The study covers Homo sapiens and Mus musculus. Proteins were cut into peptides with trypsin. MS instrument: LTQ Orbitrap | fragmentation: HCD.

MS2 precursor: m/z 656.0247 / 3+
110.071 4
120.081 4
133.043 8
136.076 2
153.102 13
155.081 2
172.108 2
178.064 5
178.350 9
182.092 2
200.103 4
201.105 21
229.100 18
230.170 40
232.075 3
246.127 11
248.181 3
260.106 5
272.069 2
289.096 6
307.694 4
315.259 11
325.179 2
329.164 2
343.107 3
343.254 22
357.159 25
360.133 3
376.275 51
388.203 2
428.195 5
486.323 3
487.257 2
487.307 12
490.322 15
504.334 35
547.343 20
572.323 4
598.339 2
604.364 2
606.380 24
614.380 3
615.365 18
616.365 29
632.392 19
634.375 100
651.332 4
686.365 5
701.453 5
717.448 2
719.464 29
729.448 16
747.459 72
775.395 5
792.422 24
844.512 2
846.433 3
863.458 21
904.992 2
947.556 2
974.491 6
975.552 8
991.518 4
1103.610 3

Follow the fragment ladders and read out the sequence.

The precursor ion at m/z 656.0247 carries charge 3+, so its neutral mass is 1965.052 Da.

The y series goes from the C-terminus, and its starting value is water plus a proton (19.018):
y1 376.275: +357.257 = K(+229.16)
y2 504.334: +128.059 = Q
y3 632.392: +128.058 = Q
y4 792.422: +160.030 = C(+57.02)
y5 863.458: +71.036 = A
y6 991.518: +128.060 = Q
Delta (MH+ - last y): 974.54 = a stretch of undetermined residues

b series read N-terminus first; origin at a proton (1.007):
b1 343.254: +342.247 = L/I with the terminal +229.16
b2 490.322: +147.068 = F
b3 547.343: +57.021 = G
b4 634.375: +87.032 = S
b5 747.459: +113.084 = L/I
b6 844.512: +97.053 = P
b7 975.552: +131.040 = M
b8 1103.610: +128.058 = Q

Peptide match [+229.1629]-IFGSIPMQAC[+57.0215]QQK[+229.1629]; calc. mass 1965.058 Da. Note that the steps do not separate L from I.

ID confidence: very strong, 99%
Explained peaks: immonium F = 120.08 | immonium C(cam) = 133.04 | internal-QA-CO = 172.11 | internal-QA = 200.10 | internal-PM-CO = 201.11 | internal-PM = 229.10 | intact tag = 230.17 | internal-AC[+57.0215] = 232.08 | internal-MQ = 260.11 | internal-C[+57.0215]Q = 289.10 | a1 = 315.26 | b1 = 343.25 | internal-PMQ = 357.16 | internal-QAC[+57.0215] = 360.13 | y1 = 376.28 | y4-NH3^2 = 388.20 | internal-PMQA = 428.20 | y2-H2O = 486.32 | y2-NH3 = 487.31 | b2 = 490.32 | y2 = 504.33 | b3 = 547.34 | a4 = 606.38 | y3-H2O = 614.38 | y3-NH3 = 615.37 | b4-H2O = 616.37 | y3 = 632.39 | b4 = 634.38 | a5 = 719.46 | b5-H2O = 729.45 | b5 = 747.46 | y4-NH3 = 775.40 | y4 = 792.42 | b6 = 844.51 | y5-NH3 = 846.43 | y5 = 863.46 | a7 = 947.56 | y6-NH3 = 974.49 | b7 = 975.55 | y6 = 991.52 | b8 = 1103.61